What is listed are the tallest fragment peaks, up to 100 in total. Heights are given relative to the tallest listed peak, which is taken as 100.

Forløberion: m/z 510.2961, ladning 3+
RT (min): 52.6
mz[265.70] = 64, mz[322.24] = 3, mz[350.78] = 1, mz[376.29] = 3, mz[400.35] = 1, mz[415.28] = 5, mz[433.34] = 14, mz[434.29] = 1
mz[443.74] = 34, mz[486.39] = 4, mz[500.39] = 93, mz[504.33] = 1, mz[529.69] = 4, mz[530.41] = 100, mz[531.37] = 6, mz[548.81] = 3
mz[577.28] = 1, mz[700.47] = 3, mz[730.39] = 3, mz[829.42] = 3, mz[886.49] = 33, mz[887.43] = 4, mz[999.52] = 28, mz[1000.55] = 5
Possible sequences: {"[TMT6plex]-QDEQVGLPGK[TMT6plex]": "99%"}
Calculated mass: 1527.8663 Da | Matched intensity: 96% | Bonds covered: 6 of 9 | Neutral mass: 1527.866 Da
Labelled peaks:
mz,ion
376.29,y1
433.34,y2
530.41,y3
265.70,y3++
322.24,y4++
700.47,y5
730.39,b4
829.42,b5
886.49,b6
443.74,b6++
999.52,b7
500.39,b7++
548.81,b8++
434.29,y2 M+1
531.37,y3 M+1
887.43,b6 M+1
1000.55,b7 M+1

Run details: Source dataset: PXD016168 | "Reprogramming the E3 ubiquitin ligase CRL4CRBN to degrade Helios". This sample is of Homo sapiens origin. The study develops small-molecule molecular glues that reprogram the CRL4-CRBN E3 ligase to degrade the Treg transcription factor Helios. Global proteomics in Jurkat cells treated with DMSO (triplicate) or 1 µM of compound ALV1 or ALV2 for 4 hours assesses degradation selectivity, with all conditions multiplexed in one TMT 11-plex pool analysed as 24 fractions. The sample: run type: fraction series; strain: Jurkat; material: cells; health: T-cell acute lymphoblastic leukemia cell line; time: 4 hours; tmt channels: vehicle (DMSO) x3, ALV1 1 µM, ALV2 1 µM; fraction: 7. Proteins were proteolysed with trypsin. The peptide ions were fragmented by CID; the mass spectrometer was Orbitrap Fusion Lumos. The fragment scans are low resolution (about ±0.5 m/z).